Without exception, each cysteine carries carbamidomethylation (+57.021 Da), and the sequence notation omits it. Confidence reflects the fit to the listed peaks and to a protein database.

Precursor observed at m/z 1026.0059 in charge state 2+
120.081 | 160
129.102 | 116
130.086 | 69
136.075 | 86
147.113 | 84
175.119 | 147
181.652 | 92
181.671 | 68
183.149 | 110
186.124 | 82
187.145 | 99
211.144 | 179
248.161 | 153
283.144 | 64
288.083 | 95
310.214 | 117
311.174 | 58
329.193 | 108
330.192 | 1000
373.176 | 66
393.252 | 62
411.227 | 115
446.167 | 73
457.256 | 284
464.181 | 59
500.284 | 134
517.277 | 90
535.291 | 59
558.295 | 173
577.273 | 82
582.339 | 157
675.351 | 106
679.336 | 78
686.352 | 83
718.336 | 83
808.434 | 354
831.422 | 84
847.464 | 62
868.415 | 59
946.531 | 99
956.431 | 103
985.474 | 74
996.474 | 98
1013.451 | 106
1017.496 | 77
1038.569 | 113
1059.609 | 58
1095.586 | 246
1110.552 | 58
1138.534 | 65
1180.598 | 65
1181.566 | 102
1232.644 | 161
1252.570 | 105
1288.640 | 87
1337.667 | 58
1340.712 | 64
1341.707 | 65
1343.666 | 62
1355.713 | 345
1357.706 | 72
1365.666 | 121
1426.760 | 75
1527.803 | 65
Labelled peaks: 147.113 (y1 +K), 248.161 (y2 +T), 411.227 (y3 +Y), 558.295 (y4 +F), 686.352 (y5 +Q), 1038.569 (y9), 1095.586 (y10 +G), 1232.644 (y11 +H), 464.181 (b5), 577.273 (b6 +L), 956.431 (b9 +NQH), 1013.451 (b10 +G), 1252.570 (b13 +PAA), 1365.666 (b14 +I), 129.102 (y1-18), 130.086 (y1-17), 1343.666 (y12-17), 446.167 (b5-18), 1337.667 (a14), 1017.496 (precursor-17^2), 120.081 (immonium F), 136.075 (immonium Y)
Interpretation: SGFGDLNQHGPAAIQFYTK
How sure: near certain
Modifications: none | Theoretical neutral mass: 2049.9908 Da | Mass error: +3.1 ppm | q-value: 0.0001 | Neutral mass: 2049.997 Da | Residues whose order the peaks leave open: S1-D5, N7-Q8, P11-A13

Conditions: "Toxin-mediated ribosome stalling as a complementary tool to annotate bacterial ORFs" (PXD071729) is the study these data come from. Species of origin: Mycobacterium tuberculosis H37Rv. The digest was prepared with trypsin. For these measurements the instrument was Orbitrap Eclipse.